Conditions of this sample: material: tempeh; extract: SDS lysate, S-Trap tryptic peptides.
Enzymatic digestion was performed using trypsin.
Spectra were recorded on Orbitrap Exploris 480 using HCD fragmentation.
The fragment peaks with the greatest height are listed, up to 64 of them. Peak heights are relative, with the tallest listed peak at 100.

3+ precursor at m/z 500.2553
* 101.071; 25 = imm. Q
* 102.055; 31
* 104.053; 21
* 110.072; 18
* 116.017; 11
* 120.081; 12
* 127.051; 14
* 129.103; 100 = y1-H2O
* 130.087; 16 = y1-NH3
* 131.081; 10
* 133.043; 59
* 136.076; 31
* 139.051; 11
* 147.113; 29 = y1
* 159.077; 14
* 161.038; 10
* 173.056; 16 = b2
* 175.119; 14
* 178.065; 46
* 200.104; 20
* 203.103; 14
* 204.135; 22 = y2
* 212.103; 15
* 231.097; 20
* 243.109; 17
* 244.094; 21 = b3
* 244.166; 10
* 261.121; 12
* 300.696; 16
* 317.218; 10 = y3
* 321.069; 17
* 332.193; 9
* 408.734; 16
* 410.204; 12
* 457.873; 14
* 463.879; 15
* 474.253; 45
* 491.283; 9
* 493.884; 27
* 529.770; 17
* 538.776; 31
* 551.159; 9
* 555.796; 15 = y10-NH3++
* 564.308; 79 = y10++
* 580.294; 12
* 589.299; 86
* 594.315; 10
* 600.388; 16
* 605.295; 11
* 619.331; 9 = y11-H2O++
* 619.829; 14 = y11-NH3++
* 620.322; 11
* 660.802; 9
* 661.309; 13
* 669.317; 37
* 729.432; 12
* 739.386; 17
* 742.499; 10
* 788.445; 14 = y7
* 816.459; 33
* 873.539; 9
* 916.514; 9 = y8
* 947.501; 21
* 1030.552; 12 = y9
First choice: GDAQPNQDDLKIGK (very high, 99%)
PTMs: none; Elemental formula: C62H103N19O24; Calculated monoisotopic mass: 1497.7423 Da; Precursor error: +1.2 ppm; Explained intensity: 29%
Likely interfering peptide: C(cam)C(cam)TEMSELRSPK, 3+, precursor 499.89. Ions: y2 (244.166), b2 (321.069), b4 (551.159), y5 (600.388), y6 (729.432), y7 (816.459), y8 (947.501)